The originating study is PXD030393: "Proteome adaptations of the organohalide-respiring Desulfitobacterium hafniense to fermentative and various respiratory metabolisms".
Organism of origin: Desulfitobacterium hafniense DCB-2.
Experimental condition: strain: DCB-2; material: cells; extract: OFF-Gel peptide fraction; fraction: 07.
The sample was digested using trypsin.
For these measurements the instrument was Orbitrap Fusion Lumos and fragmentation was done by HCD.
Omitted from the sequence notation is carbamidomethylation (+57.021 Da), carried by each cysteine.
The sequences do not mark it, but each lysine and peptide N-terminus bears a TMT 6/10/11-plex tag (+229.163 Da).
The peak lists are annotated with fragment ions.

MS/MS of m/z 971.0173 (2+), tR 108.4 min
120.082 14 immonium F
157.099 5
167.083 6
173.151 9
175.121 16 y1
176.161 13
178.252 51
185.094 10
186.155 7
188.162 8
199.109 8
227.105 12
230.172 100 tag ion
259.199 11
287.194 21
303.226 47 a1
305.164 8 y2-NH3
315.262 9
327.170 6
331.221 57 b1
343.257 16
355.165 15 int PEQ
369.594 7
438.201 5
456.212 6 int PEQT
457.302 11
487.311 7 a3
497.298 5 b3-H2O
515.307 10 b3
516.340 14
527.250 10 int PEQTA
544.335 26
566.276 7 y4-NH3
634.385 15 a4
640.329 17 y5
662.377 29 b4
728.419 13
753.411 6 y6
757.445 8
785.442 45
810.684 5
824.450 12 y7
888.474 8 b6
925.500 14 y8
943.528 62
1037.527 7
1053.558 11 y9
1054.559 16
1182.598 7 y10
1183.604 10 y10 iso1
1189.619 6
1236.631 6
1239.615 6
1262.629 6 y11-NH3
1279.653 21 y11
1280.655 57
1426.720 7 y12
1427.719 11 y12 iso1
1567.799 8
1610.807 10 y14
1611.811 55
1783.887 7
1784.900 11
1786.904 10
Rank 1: TPSFPEQTAIGNFFR
Certainty: confident, 99%
Elemental formula: C87[13C]4H134N21[15N]O25
Precursor error: +10.6 ppm
Explained intensity: 46%
Bonds covered: 10 of 14
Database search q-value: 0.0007
Protein: Restriction modification system DNA specificity domain protein (Dhaf_3951, B8FSH6)
Stretches of unproven order: P2-S3, G11-F14